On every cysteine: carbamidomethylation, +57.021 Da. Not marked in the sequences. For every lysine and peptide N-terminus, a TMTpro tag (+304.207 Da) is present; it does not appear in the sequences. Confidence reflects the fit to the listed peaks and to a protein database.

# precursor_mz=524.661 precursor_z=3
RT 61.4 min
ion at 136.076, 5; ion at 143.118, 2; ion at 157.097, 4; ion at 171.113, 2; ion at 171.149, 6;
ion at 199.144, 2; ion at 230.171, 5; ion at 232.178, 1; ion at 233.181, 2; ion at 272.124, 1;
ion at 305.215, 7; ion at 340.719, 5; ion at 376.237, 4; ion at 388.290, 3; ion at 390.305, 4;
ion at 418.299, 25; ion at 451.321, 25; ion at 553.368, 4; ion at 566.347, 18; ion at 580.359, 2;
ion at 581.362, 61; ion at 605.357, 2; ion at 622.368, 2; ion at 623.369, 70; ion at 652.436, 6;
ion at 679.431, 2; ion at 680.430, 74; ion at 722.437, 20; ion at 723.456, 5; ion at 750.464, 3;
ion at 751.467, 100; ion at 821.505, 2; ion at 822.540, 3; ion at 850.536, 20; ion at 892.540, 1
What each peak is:
ion	m/z
y1+	451.321
y2+	566.347
y3+	623.369
y4+	722.437
y5+	821.505
y6+	892.540
b1+	418.299
b2+	581.362
b3+	680.430
b4+	751.467
b5+	850.536
y3-H2O+	605.357
a1+	390.305
a2+	553.368
a3+	652.436
a5+	822.540
VA-CO internal	143.118
VG internal	157.097
VA internal	171.113
VV-CO internal	171.149
VV internal	199.144
VGD internal	272.124
immonium Y	136.076
cleaved tag	305.215
Putative IDs:
* LYVAVVGDK | 0.99
Modifications: only the fixed ones; Formula: C61[13C]14H124N12[15N]4O19; Calculated mass: 1570.9580 Da; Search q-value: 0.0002; Organism: Homo sapiens; Residues the ladder does not order: none

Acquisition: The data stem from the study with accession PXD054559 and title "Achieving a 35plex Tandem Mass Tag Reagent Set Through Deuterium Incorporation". Source organism: Homo sapiens. Cell lysis in 8 M urea/EPPS, reduction (TCEP), alkylation (iodoacetamide), chloroform-methanol precipitation, Lys-C/trypsin digestion, TMTpro/TMTproD labelling with bridge channel, pooling, Sep-Pak desalting; Orbitrap Exploris 480 / Eclipse LC-MS/MS. The sample: material: cells. Protease: trypsin. Which fragmentation method? HCD.